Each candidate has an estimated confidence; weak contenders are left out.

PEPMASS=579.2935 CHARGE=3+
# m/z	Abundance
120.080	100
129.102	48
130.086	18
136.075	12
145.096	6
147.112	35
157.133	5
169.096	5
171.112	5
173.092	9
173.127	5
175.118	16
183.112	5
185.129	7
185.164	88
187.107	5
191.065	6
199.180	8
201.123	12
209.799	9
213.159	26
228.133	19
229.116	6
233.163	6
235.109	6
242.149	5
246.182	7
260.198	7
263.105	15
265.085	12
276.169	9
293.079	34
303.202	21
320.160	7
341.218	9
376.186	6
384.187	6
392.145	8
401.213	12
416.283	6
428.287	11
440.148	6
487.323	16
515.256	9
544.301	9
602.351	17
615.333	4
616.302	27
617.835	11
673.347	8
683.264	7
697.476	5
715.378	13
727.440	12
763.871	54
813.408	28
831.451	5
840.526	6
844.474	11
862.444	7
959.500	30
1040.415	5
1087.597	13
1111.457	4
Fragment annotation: 175.118 y1 +R; 401.213 y3 +PE; 515.256 y4 +N; 616.302 y5 +T; 715.378 y6 +V; 862.444 y7 +F; 228.133 b2 +VQ; 341.218 b3 +L; 384.187 y3-NH3; 120.080 F immonium
Sequence: VQLVGDDFFVTNPER
Assignment confidence: firm
Mods: none | Bond coverage: 8 of 14 | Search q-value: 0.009 | Observed mass: 1734.859 Da | Order not fixed by the main ion series: V1-Q2, V4-F8, P13-E14

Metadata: Sample conditions: organism: Homo sapiens; material: dental calculus; extract: EDTA demineralization, FASP tryptic digest. The enzyme used for digestion was trypsin. Which instrument? Q Exactive HF.